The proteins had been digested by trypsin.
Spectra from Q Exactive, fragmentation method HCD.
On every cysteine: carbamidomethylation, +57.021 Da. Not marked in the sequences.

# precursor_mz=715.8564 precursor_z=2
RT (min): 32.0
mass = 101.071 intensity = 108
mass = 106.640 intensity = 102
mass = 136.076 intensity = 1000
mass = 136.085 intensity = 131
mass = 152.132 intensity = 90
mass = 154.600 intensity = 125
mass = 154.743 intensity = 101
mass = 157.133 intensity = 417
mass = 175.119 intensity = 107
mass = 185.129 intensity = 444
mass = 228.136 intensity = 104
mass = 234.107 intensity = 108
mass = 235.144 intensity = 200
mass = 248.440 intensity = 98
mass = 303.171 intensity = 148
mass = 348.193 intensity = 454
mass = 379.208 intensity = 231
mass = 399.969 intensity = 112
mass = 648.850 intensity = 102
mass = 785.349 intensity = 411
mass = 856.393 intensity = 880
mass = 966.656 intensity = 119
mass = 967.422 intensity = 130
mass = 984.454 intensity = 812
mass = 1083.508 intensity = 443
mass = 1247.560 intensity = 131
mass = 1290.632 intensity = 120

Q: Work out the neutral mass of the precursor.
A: Mass (neutral) 1429.698 Da, computed as (m/z − 1.00728) × 2.

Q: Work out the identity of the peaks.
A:
| m/z | ion |
|---|---|
| 175.12 | y1 +R |
| 379.21 | y3 +FG |
| 785.35 | y6 +QYD |
| 856.39 | y7 +A |
| 984.45 | y8 +Q |
| 1083.51 | y9 +V |
| 185.13 | b2 +AI |
| 348.19 | b3 +Y |
| 967.42 | y8-NH3 |
| 157.13 | a2 |
| 228.14 | internal-VQ |
| 101.07 | imm(Q) |
| 136.08 | imm(Y) |

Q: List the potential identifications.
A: {"AIYVQAQYDFGR": "near certain"}

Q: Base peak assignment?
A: At m/z 136.076 the ion is imm(Y), which denotes the immonium ion of tyrosine.